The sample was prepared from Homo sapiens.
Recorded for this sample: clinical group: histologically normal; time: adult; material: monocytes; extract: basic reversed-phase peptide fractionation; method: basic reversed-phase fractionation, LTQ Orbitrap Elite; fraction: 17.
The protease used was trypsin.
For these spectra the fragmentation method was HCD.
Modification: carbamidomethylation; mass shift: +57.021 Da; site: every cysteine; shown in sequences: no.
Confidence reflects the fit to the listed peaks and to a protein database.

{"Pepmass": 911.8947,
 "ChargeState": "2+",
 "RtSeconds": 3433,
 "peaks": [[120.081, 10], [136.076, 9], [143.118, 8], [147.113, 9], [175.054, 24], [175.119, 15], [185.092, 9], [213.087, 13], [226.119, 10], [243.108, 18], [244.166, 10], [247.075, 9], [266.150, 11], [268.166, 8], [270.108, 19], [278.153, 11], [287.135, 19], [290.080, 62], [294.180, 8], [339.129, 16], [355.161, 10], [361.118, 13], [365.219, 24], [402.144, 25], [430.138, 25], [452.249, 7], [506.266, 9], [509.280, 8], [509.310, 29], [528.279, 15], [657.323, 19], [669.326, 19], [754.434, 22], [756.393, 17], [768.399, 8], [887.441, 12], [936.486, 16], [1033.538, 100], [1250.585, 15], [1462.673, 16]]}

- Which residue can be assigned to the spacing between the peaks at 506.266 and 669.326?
  Spacing 163.060 -> tyrosine (Y), residue mass 163.063.

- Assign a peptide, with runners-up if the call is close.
  [Carbamyl]-MDAPDGCPPAVYEVMK
Conf.: secure
Could also be: nothing close

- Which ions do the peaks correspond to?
  y1 147.113
y2 278.153
y4 506.266
y5 669.326
y6 768.399
y8 936.486
y9 1033.538
y11 1250.585
y13 1462.673
b1 175.054
b2 290.080
b3 361.118
int. PD-CO 185.092
int. PD 213.087
int. PPA 266.150
int. PAV 268.166
int. PDG 270.108
int. PPAV 365.219
int. PDGC 430.138
int. PPAVY 528.279
int. PPAVYE 657.323
imm. Y 136.076

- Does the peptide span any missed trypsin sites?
  It has none.

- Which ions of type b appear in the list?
  b1, b2 and b3.